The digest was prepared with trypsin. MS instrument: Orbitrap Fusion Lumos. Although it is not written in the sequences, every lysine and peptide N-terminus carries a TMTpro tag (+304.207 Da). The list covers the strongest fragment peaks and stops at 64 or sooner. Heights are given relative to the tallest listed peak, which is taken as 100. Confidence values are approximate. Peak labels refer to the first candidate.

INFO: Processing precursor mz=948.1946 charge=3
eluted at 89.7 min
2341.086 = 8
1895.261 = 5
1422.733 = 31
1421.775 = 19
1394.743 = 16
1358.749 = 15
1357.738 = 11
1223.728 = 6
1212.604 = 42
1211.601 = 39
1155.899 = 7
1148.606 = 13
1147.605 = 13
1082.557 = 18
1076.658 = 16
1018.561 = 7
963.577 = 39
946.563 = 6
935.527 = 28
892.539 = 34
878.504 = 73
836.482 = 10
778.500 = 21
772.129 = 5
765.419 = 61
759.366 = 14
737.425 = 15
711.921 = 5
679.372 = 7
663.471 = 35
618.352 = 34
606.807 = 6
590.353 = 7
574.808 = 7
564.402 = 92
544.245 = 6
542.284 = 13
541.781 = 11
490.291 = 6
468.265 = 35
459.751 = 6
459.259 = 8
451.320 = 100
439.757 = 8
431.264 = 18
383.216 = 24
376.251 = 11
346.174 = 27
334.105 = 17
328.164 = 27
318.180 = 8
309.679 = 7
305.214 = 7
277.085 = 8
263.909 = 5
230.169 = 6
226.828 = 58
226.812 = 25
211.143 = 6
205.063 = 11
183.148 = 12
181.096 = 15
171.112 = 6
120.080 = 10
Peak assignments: 451.320 y1 +K, 564.402 y2 +I, 663.471 y3 +V, 778.500 y4 +D, 892.539 y5 +N, 963.577 y6 +A, 1076.658 y7 +I, 1223.728 y8 +F, 376.251 b1 +A, 490.291 b2 +N, 618.352 b3 +Q, 765.419 b4 +F, 878.504 b5 +L, 935.527 b6 +G, 1082.557 b7 +M[+15.9949], 1211.601 b8 +E, 1018.561 b7-CH4SO, 1147.605 b8-CH4SO, 1357.738 b10-CH4SO, 590.353 a3, 737.425 a4, 1421.775 precursor++, 171.112 internal LG, 183.148 internal PL-CO, 205.063 internal GM[+15.9949], 211.143 internal PL, 277.085 internal M[+15.9949]E, 318.180 internal FLG, 328.164 internal PTF-H2O, 334.105 internal GM[+15.9949]E, 346.174 internal PTF, 459.259 internal LPTF, 120.080 F immonium, 305.214 whole tag, 1148.606 b8-CH4SO M+1, 1212.604 b8 M+1, 1358.749 b10-CH4SO M+1
Sequence: ANQFLGM[+15.9949]EPLPTFIANDVIK - 99%
PTMs: oxidation on M7
Chemical formula: C118[13C]14H210N26[15N]4O36S
Calculated monoisotopic mass: 2841.5596 Da
Mass error: +0.8 ppm
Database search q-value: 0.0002
Measured neutral mass: 2841.562 Da
Residues the ladder does not order: P9-T12